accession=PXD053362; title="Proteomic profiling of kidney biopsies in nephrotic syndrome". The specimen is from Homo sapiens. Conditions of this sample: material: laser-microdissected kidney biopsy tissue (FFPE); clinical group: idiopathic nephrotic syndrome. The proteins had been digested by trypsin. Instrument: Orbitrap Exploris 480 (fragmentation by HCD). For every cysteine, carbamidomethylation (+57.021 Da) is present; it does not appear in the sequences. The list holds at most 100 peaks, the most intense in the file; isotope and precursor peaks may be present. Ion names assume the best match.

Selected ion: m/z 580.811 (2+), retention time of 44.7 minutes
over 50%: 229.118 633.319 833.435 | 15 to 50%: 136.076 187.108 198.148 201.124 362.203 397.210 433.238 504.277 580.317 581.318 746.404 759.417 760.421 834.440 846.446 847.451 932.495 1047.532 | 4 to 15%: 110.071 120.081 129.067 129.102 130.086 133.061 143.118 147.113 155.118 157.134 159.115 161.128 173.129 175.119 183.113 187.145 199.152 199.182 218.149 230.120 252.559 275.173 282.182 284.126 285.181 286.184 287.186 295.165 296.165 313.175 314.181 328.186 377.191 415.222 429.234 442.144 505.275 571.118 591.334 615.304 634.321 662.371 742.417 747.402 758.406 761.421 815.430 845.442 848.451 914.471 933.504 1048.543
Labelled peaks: [(147.113, "y1"), (275.173, "y2"), (633.319, "y5"), (746.404, "y6"), (833.435, "y7"), (932.495, "y8"), (229.118, "b2"), (328.186, "b3"), (415.222, "b4"), (129.102, "y1-H2O"), (130.086, "y1-NH3"), (615.304, "y5-H2O"), (815.430, "y7-H2O"), (397.210, "b4-H2O"), (201.124, "a2"), (187.108, "int VS"), (230.120, "b2 13C"), (634.321, "y5 13C"), (747.402, "y6 13C"), (834.440, "y7 13C"), (933.504, "y8 13C")]
Interpretation: (fo)-TVVSLTQEQK 80% or anything else 20%
Measured neutral mass: 1159.607 Da